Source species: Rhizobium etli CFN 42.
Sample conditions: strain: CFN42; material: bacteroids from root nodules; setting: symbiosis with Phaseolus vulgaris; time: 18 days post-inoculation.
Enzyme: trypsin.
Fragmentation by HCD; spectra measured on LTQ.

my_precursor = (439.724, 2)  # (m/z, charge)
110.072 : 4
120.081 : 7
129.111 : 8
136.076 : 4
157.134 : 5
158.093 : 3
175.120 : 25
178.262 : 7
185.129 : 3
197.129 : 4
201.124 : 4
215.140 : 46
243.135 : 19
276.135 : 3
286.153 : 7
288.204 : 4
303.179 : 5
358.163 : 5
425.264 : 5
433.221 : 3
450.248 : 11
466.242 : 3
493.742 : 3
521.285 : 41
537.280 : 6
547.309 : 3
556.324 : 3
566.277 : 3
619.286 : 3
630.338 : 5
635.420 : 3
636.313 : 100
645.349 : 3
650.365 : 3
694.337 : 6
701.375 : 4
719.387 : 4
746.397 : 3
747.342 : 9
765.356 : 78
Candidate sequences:
1) IEDAFQR, 0.99
Modified residues: none; Calculated monoisotopic mass: 877.4294 Da; Share of listed intensity explained: 78%; Bonds covered: 6 of 6; Precursor neutral mass: 877.433 Da; Order not fixed by the main ion series: none
Explained peaks:
- 636.313: y5
- 765.356: y6
- 215.140: a2
- 521.285: y4
- 175.120: y1
- 243.135: b2
- 450.248: y3
- 747.342: y6-H2O
- 120.081: imm. F
- 286.153: y2-NH3
- 303.179: y2
- 358.163: b3
- 433.221: y3-NH3
- 619.286: y5-NH3
- 276.135: internal FQ
- 158.093: y1-NH3